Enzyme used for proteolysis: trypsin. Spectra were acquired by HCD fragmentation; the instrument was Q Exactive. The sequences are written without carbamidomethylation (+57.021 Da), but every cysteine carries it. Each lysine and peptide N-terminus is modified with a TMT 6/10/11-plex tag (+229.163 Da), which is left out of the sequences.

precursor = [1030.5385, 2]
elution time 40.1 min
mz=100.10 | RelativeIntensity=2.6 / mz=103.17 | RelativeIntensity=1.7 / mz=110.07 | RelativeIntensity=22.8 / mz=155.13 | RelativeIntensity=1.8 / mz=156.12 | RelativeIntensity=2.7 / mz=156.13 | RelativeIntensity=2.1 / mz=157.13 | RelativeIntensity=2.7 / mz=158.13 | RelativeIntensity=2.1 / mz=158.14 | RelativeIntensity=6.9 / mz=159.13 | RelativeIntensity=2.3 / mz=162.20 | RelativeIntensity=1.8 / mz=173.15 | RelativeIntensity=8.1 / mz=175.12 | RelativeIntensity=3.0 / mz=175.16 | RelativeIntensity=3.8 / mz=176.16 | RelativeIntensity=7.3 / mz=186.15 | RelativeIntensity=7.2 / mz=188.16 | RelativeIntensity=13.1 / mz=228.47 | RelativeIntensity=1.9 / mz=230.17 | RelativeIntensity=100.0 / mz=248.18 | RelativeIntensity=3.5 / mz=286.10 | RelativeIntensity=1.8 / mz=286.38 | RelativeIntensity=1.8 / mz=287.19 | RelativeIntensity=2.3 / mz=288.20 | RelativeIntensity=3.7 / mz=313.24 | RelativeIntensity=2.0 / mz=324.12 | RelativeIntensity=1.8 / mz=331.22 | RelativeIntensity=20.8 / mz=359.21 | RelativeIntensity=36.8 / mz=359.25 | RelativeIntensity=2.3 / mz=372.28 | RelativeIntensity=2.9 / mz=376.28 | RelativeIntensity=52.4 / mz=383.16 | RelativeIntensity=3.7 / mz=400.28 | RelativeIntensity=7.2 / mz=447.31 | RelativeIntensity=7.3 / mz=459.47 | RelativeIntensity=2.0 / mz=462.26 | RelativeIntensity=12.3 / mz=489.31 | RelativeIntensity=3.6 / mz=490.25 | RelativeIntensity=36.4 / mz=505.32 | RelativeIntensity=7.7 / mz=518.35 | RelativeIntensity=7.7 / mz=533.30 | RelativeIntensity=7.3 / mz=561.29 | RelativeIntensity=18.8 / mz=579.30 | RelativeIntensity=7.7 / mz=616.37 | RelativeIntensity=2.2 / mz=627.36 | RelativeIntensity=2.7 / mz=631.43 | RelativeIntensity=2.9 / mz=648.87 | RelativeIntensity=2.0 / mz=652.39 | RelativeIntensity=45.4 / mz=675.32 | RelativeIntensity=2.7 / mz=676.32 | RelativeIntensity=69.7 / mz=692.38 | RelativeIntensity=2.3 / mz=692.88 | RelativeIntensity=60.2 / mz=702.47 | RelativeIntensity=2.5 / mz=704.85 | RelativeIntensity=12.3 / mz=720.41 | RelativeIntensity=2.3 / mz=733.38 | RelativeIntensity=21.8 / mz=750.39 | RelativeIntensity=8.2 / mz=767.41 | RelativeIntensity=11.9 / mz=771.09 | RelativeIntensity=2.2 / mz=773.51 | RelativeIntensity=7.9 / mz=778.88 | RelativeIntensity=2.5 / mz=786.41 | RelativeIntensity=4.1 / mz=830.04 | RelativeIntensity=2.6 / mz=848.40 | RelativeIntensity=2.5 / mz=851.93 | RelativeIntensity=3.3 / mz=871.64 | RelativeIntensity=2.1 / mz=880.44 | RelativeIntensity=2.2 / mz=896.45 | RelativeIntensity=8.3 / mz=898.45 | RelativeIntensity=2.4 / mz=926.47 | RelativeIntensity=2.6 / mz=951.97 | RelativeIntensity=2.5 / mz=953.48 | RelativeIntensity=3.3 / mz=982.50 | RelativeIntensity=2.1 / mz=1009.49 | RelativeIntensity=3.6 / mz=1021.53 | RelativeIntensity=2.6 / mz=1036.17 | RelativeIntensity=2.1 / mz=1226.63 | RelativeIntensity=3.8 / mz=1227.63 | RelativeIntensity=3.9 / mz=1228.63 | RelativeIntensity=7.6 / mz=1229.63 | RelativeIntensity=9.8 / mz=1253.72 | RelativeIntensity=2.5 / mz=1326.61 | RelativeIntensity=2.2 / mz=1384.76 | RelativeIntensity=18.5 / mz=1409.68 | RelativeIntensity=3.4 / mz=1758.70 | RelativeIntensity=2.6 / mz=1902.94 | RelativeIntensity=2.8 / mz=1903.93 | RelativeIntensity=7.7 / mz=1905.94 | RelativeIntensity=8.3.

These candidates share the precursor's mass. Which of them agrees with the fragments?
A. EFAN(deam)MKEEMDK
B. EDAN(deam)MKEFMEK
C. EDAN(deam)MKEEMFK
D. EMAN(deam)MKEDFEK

EMAN(deam)MKEDFEK, choice D.

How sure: 99%
Peak annotations:
cleaved tag 230.17
a1 331.22
b1 359.21
y1-NH3 359.25
y1 376.28
a2 462.26
int MK 489.31
b2 490.25
y2 505.32
a3 533.30
b3 561.29
y6++ 627.36
y3 652.39
b4 676.32
y7++ 692.88
b8++ 704.85
int N(deam)MKE 733.38
y8++ 750.39
y4 767.41
y5 896.45
prec-H2O++ 1021.53
y6 1253.72
y7 1384.76